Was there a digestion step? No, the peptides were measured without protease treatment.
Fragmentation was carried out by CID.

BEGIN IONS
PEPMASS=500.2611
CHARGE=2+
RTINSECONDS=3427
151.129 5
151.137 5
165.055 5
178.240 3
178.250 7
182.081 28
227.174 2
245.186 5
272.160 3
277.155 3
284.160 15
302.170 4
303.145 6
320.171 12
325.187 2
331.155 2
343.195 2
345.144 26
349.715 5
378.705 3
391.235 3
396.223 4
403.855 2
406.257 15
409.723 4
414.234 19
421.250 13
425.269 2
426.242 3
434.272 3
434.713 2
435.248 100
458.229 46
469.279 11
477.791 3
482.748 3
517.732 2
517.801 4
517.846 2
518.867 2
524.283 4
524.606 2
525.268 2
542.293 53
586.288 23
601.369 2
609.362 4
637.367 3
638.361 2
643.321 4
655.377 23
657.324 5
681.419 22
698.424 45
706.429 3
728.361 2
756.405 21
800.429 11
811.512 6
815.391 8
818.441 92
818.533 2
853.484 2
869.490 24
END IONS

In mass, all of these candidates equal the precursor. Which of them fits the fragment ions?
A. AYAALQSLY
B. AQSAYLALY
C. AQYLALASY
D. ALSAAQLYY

Option D, ALSAAQLYY.

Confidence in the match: very strong, 99%
Peak identities: 182.08 is y1 | 345.14 is y2 | 458.23 is y3 | 586.29 is y4 | 657.32 is y5 | 728.36 is y6 | 815.39 is y7 | 272.16 is b3 | 343.20 is b4 | 414.23 is b5 | 542.29 is b6 | 655.38 is b7 | 818.44 is b8 | 325.19 is b4-H2O | 396.22 is b5-H2O | 524.28 is b6-H2O | 525.27 is b6-NH3 | 637.37 is b7-H2O | 800.43 is b8-H2O | 277.16 is int. LY
Probable second peptide in the scan: YRPPELLL, 2+, precursor 500.80. Ions: 245.19 is y2 | 320.17 is b2 | 643.32 is b5 | 681.42 is y6 | 756.41 is b6 | 869.49 is b7